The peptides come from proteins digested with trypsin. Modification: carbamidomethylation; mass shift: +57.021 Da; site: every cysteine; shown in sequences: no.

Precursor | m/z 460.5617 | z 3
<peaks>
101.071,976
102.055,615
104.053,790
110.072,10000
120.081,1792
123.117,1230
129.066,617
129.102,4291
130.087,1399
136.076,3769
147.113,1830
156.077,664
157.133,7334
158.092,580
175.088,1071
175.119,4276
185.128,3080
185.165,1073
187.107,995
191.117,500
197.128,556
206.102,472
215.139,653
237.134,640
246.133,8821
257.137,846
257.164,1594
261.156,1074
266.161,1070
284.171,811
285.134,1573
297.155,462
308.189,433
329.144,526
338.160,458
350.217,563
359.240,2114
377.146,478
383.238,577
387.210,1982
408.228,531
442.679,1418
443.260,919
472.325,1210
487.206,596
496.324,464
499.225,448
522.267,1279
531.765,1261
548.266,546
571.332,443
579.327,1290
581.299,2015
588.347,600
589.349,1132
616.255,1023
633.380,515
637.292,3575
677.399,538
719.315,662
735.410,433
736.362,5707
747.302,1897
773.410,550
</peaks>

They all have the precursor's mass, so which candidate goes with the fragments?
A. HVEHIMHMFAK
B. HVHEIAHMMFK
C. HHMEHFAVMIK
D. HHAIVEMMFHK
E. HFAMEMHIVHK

E, i.e. HFAMEMHIVHK. Matches among the b and y ions: 2 for A, 2 for B, 1 for C, 2 for D and 12 for E.

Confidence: near certain, 99%
What each peak is: immonium H at 110.072; y(1)-H2O at 129.102; b(6) at 747.302; y(1) at 147.113; immonium F at 120.081; b(2) at 285.134; b(7)(2+) at 442.679; y(1)-NH3 at 130.087; y(2)-H2O at 266.161; b(5) at 616.255; a(2) at 257.137; y(2) at 284.171; immonium M at 104.053; immonium E at 102.055; b(4) at 487.206; y(3) at 383.238; int(HIV) at 350.217; y(9)(2+) at 548.266; y(5) at 633.380; y(4) at 496.324; b(3)-H2O at 338.160; b(8)(2+) at 499.225